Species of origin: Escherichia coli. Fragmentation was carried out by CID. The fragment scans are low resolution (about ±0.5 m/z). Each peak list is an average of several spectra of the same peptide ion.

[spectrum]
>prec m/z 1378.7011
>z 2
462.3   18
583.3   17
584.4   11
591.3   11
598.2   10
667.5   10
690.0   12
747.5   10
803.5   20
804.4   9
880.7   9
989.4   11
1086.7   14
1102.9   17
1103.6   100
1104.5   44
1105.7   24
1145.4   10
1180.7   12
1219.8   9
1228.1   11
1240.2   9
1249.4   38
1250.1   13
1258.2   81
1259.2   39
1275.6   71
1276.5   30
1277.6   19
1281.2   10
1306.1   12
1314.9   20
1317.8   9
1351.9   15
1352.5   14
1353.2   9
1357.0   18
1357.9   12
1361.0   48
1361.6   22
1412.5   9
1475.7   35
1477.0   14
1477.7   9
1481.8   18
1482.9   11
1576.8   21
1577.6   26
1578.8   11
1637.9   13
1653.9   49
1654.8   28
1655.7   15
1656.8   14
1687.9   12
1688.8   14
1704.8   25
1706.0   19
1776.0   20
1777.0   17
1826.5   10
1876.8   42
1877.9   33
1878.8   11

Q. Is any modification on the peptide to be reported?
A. No, there is none to report.

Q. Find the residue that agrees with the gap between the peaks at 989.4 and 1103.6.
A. Difference 114.2, in line with asparagine (N) (residue mass 114.0).

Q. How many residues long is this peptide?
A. The peptide has 26 residues.

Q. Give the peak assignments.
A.
- 462.3: y4
- 583.3: b5
- 591.3: y5
- 667.5: b6-NH3
- 803.5: y7
- 804.4: y7 M+1
- 989.4: y9
- 1103.6: y10
- 1104.5: y10 M+1
- 1180.7: b11
- 1258.2: y24++
- 1275.6: y12
- 1276.5: y12 M+1
- 1314.9: y25++
- 1475.7: y14
- 1481.8: b14
- 1482.9: b14 M+1
- 1576.8: y15
- 1653.9: b16
- 1654.8: b16 M+1
- 1704.8: y16
- 1706.0: y16 M+1
- 1776.0: y17
- 1777.0: y17 M+1
- 1876.8: y18
- 1877.9: y18 M+1

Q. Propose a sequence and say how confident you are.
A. KLPEDTPVTAQTSIGDNGEIVESTVR, probability 0.99

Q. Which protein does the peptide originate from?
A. Glucans biosynthesis protein G (mdoG, P33136), residues 438 to 463.

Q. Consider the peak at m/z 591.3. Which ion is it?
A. You are looking at y5 at m/z 591.3, which corresponds to the last 5 residues (ESTVR), charge 1+.